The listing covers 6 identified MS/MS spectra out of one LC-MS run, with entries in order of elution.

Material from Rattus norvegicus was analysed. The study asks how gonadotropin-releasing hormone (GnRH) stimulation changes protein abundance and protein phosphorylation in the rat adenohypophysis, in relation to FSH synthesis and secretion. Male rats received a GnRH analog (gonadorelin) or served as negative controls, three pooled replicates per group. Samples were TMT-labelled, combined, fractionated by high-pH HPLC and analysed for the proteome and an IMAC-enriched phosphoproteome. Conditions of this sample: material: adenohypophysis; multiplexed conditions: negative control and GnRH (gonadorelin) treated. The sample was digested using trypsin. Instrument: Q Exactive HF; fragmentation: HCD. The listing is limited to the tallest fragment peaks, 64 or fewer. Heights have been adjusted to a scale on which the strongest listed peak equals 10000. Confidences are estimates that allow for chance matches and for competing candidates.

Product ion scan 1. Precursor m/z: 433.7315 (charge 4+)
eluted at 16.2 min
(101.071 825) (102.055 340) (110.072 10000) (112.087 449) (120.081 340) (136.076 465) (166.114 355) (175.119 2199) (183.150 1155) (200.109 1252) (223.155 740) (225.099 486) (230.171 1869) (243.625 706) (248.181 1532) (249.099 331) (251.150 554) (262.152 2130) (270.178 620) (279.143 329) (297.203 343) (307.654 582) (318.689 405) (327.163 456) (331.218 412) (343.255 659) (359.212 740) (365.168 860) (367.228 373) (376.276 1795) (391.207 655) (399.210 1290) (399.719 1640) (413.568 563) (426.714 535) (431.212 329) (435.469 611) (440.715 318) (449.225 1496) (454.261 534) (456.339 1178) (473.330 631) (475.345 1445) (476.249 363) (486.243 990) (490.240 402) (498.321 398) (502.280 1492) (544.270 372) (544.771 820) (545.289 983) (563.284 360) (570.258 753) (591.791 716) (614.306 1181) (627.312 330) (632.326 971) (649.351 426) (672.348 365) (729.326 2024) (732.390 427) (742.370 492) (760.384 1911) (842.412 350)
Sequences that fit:
1. [+229.1629]-IIHGAGYSEEDRR (fairly high, 90%)
Identified fragments:
(101.071 825)[none] (102.055 340)[imm. E] (110.072 10000)[imm. H] (112.087 449)[imm. R-NH3] (120.081 340)[none] (136.076 465)[imm. Y] (166.114 355)[y2^2+] (175.119 2199)[y1] (183.150 1155)[none] (200.109 1252)[none] (223.155 740)[none] (225.099 486)[none] (230.171 1869)[tag ion] (243.625 706)[none] (248.181 1532)[none] (249.099 331)[none] (251.150 554)[none] (262.152 2130)[none] (270.178 620)[none] (279.143 329)[y4-H2O^2+] (297.203 343)[b3^2+] (307.654 582)[none] (318.689 405)[none] (327.163 456)[none] (331.218 412)[y2] (343.255 659)[b1] (359.212 740)[none] (365.168 860)[none] (367.228 373)[none] (376.276 1795)[none] (391.207 655)[none] (399.210 1290)[none] (399.719 1640)[none] (413.568 563)[none] (426.714 535)[none] (431.212 329)[none] (435.469 611)[none] (440.715 318)[none] (449.225 1496)[none] (454.261 534)[none] (456.339 1178)[b2] (473.330 631)[none] (475.345 1445)[none] (476.249 363)[none] (486.243 990)[none] (490.240 402)[none] (498.321 398)[none] (502.280 1492)[none] (544.270 372)[none] (544.771 820)[none] (545.289 983)[none] (563.284 360)[none] (570.258 753)[y10^2+] (591.791 716)[none] (614.306 1181)[none] (627.312 330)[none] (632.326 971)[none] (649.351 426)[none] (672.348 365)[none] (729.326 2024)[none] (732.390 427)[none] (742.370 492)[none] (760.384 1911)[none] (842.412 350)[none]

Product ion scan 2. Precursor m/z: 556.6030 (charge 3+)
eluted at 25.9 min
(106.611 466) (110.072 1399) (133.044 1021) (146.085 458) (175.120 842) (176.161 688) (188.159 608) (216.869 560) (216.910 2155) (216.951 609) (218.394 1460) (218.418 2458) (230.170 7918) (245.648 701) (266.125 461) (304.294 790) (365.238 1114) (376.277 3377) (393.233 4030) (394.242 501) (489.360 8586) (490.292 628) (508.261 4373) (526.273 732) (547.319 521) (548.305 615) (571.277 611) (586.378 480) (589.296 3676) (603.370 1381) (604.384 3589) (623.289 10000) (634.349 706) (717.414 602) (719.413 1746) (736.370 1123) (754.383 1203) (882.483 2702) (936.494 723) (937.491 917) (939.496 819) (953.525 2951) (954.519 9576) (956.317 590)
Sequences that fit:
1. [+229.1629]-YPLNC[+57.0215]SDPTSER (fairly high, 90%)
Identified fragments:
(106.611 466)[none] (110.072 1399)[none] (133.044 1021)[imm. C(cam)] (146.085 458)[none] (175.120 842)[y1] (176.161 688)[none] (188.159 608)[none] (216.869 560)[none] (216.910 2155)[none] (216.951 609)[none] (218.394 1460)[none] (218.418 2458)[none] (230.170 7918)[tag ion] (245.648 701)[none] (266.125 461)[none] (304.294 790)[none] (365.238 1114)[a1] (376.277 3377)[none] (393.233 4030)[b1] (394.242 501)[none] (489.360 8586)[none] (490.292 628)[b2] (508.261 4373)[none] (526.273 732)[none] (547.319 521)[none] (548.305 615)[none] (571.277 611)[y5-H2O] (586.378 480)[none] (589.296 3676)[y5] (603.370 1381)[b3] (604.384 3589)[none] (623.289 10000)[none] (634.349 706)[none] (717.414 602)[b4] (719.413 1746)[none] (736.370 1123)[none] (754.383 1203)[none] (882.483 2702)[none] (936.494 723)[none] (937.491 917)[none] (939.496 819)[none] (953.525 2951)[none] (954.519 9576)[none] (956.317 590)[none]

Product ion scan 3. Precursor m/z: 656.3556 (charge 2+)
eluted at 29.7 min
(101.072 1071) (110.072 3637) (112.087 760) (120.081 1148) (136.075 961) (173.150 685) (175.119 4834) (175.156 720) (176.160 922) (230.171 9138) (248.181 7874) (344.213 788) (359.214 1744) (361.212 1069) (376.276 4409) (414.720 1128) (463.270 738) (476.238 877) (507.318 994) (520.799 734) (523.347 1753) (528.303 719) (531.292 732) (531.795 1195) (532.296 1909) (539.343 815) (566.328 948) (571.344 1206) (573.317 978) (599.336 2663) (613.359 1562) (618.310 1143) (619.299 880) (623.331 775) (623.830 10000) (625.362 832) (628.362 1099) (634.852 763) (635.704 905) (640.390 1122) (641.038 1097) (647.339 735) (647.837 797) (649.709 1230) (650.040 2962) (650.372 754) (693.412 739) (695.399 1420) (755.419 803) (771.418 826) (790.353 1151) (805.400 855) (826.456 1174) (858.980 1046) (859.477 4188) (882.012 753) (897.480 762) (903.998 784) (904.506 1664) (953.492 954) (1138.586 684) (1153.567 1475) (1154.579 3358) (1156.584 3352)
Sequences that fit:
1. [+229.1629]-EMESVMK[+229.1629] (fairly high, 90%)
Identified fragments:
(101.072 1071)[none] (110.072 3637)[none] (112.087 760)[none] (120.081 1148)[none] (136.075 961)[none] (173.150 685)[none] (175.119 4834)[none] (175.156 720)[none] (176.160 922)[none] (230.171 9138)[tag ion] (248.181 7874)[none] (344.213 788)[none] (359.214 1744)[b1] (361.212 1069)[none] (376.276 4409)[y1] (414.720 1128)[none] (463.270 738)[none] (476.238 877)[none] (507.318 994)[y2] (520.799 734)[none] (523.347 1753)[none] (528.303 719)[none] (531.292 732)[none] (531.795 1195)[none] (532.296 1909)[none] (539.343 815)[none] (566.328 948)[none] (571.344 1206)[none] (573.317 978)[none] (599.336 2663)[none] (613.359 1562)[none] (618.310 1143)[none] (619.299 880)[b3] (623.331 775)[none] (623.830 10000)[none] (625.362 832)[none] (628.362 1099)[none] (634.852 763)[none] (635.704 905)[none] (640.390 1122)[none] (641.038 1097)[none] (647.339 735)[none] (647.837 797)[precursor-NH3^2+] (649.709 1230)[none] (650.040 2962)[none] (650.372 754)[none] (693.412 739)[y4] (695.399 1420)[none] (755.419 803)[none] (771.418 826)[none] (790.353 1151)[none] (805.400 855)[b5] (826.456 1174)[none] (858.980 1046)[none] (859.477 4188)[none] (882.012 753)[none] (897.480 762)[none] (903.998 784)[none] (904.506 1664)[none] (953.492 954)[y6] (1138.586 684)[none] (1153.567 1475)[none] (1154.579 3358)[none] (1156.584 3352)[none]

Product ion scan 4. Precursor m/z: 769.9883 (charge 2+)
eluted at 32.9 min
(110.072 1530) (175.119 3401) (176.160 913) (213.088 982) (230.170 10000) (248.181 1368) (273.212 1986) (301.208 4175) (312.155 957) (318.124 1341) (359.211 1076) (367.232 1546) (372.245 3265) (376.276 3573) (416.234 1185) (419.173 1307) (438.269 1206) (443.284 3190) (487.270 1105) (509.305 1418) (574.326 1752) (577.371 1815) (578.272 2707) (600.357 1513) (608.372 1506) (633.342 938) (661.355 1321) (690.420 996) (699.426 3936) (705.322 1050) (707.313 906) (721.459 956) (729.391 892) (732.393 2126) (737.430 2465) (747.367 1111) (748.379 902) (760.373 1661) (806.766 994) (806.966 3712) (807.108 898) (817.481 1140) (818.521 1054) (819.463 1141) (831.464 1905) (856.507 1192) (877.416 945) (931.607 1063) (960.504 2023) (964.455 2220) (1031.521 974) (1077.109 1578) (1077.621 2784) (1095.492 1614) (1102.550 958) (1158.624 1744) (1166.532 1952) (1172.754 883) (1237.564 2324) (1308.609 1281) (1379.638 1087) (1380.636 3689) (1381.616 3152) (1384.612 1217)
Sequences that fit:
1. [+229.1629]-HAAVLVETIK[+229.1629] (fairly high, 90%)
Identified fragments:
(110.072 1530)[imm. H] (175.119 3401)[none] (176.160 913)[none] (213.088 982)[none] (230.170 10000)[tag ion] (248.181 1368)[none] (273.212 1986)[none] (301.208 4175)[none] (312.155 957)[none] (318.124 1341)[none] (359.211 1076)[none] (367.232 1546)[b1] (372.245 3265)[none] (376.276 3573)[y1] (416.234 1185)[none] (419.173 1307)[none] (438.269 1206)[b2] (443.284 3190)[none] (487.270 1105)[none] (509.305 1418)[b3] (574.326 1752)[none] (577.371 1815)[none] (578.272 2707)[none] (600.357 1513)[none] (608.372 1506)[b4] (633.342 938)[none] (661.355 1321)[none] (690.420 996)[none] (699.426 3936)[none] (705.322 1050)[none] (707.313 906)[none] (721.459 956)[b5] (729.391 892)[none] (732.393 2126)[none] (737.430 2465)[none] (747.367 1111)[none] (748.379 902)[none] (760.373 1661)[none] (806.766 994)[none] (806.966 3712)[none] (807.108 898)[none] (817.481 1140)[none] (818.521 1054)[y5] (819.463 1141)[none] (831.464 1905)[none] (856.507 1192)[none] (877.416 945)[none] (931.607 1063)[y6] (960.504 2023)[none] (964.455 2220)[none] (1031.521 974)[none] (1077.109 1578)[none] (1077.621 2784)[none] (1095.492 1614)[none] (1102.550 958)[none] (1158.624 1744)[none] (1166.532 1952)[none] (1172.754 883)[y9] (1237.564 2324)[none] (1308.609 1281)[none] (1379.638 1087)[none] (1380.636 3689)[none] (1381.616 3152)[none] (1384.612 1217)[none]
Probably mixed in: [+229.1629]-AAAMSAVEAATC[+57.0215]R, 2+, precursor 769.39. Ions: y1 175.119, b2 372.245, b3 443.284, b4 574.326, y5 578.272, b5 661.355, y6 707.313, b6 732.393, b7 831.464, b8 960.504, y9 964.455, y10 1095.492, y11 1166.532, y12 1237.564

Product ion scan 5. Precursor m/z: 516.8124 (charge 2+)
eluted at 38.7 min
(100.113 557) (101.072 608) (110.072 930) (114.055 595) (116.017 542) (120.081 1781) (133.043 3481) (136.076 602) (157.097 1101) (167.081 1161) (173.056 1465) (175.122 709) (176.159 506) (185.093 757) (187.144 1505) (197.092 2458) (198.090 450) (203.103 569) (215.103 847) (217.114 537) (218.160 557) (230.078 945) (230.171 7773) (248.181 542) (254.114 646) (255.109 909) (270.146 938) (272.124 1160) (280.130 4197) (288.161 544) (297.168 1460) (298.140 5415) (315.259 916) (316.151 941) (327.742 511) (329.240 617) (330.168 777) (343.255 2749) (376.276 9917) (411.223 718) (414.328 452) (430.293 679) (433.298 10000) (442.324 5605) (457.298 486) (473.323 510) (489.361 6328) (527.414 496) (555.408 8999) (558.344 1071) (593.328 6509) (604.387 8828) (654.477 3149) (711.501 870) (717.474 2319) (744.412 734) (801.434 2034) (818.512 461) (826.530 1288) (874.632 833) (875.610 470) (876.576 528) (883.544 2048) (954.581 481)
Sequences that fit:
1. [+42.0106]-ATTLDLK[+229.1629] (high, 99%)
Identified fragments:
(100.113 557)[none] (101.072 608)[none] (110.072 930)[none] (114.055 595)[b1] (116.017 542)[none] (120.081 1781)[none] (133.043 3481)[none] (136.076 602)[none] (157.097 1101)[none] (167.081 1161)[none] (173.056 1465)[none] (175.122 709)[none] (176.159 506)[none] (185.093 757)[none] (187.144 1505)[none] (197.092 2458)[b2-H2O] (198.090 450)[none] (203.103 569)[none] (215.103 847)[b2] (217.114 537)[none] (218.160 557)[none] (230.078 945)[none] (230.171 7773)[tag ion] (248.181 542)[none] (254.114 646)[none] (255.109 909)[none] (270.146 938)[none] (272.124 1160)[none] (280.130 4197)[none] (288.161 544)[none] (297.168 1460)[none] (298.140 5415)[b3-H2O] (315.259 916)[none] (316.151 941)[b3] (327.742 511)[none] (329.240 617)[none] (330.168 777)[internal-TLD] (343.255 2749)[none] (376.276 9917)[y1] (411.223 718)[b4-H2O] (414.328 452)[none] (430.293 679)[none] (433.298 10000)[none] (442.324 5605)[none] (457.298 486)[none] (473.323 510)[none] (489.361 6328)[y2] (527.414 496)[none] (555.408 8999)[none] (558.344 1071)[none] (593.328 6509)[none] (604.387 8828)[y3] (654.477 3149)[none] (711.501 870)[none] (717.474 2319)[y4] (744.412 734)[none] (801.434 2034)[none] (818.512 461)[y5] (826.530 1288)[none] (874.632 833)[none] (875.610 470)[none] (876.576 528)[none] (883.544 2048)[none] (954.581 481)[none]

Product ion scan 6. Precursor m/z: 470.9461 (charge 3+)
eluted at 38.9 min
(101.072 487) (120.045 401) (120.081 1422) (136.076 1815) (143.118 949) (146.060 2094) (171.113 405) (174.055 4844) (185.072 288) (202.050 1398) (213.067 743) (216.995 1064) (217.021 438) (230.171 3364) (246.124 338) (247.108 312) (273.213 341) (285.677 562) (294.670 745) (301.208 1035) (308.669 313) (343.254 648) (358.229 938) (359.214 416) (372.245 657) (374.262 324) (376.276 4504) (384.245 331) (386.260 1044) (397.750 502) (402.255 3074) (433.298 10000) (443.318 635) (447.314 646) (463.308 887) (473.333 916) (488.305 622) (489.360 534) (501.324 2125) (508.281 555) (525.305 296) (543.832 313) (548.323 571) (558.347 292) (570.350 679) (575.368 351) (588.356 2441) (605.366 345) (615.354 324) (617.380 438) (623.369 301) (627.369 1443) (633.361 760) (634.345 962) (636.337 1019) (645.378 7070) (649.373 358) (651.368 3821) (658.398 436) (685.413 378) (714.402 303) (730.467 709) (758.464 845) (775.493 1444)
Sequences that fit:
1. [+229.1629]-MFQLSQAK[+229.1629] (high, 98%)
Identified fragments:
(101.072 487)[imm. Q] (120.045 401)[none] (120.081 1422)[imm. F] (136.076 1815)[none] (143.118 949)[none] (146.060 2094)[none] (171.113 405)[none] (174.055 4844)[none] (185.072 288)[none] (202.050 1398)[none] (213.067 743)[none] (216.995 1064)[none] (217.021 438)[none] (230.171 3364)[tag ion] (246.124 338)[none] (247.108 312)[none] (273.213 341)[none] (285.677 562)[none] (294.670 745)[none] (301.208 1035)[none] (308.669 313)[none] (343.254 648)[none] (358.229 938)[none] (359.214 416)[none] (372.245 657)[none] (374.262 324)[none] (376.276 4504)[y1] (384.245 331)[none] (386.260 1044)[none] (397.750 502)[none] (402.255 3074)[none] (433.298 10000)[none] (443.318 635)[none] (447.314 646)[y2] (463.308 887)[none] (473.333 916)[none] (488.305 622)[none] (489.360 534)[none] (501.324 2125)[none] (508.281 555)[b2] (525.305 296)[none] (543.832 313)[none] (548.323 571)[none] (558.347 292)[y3-NH3] (570.350 679)[none] (575.368 351)[y3] (588.356 2441)[none] (605.366 345)[none] (615.354 324)[none] (617.380 438)[none] (623.369 301)[none] (627.369 1443)[none] (633.361 760)[none] (634.345 962)[none] (636.337 1019)[b3] (645.378 7070)[y4-NH3] (649.373 358)[none] (651.368 3821)[none] (658.398 436)[none] (685.413 378)[none] (714.402 303)[none] (730.467 709)[none] (758.464 845)[y5-NH3] (775.493 1444)[y5]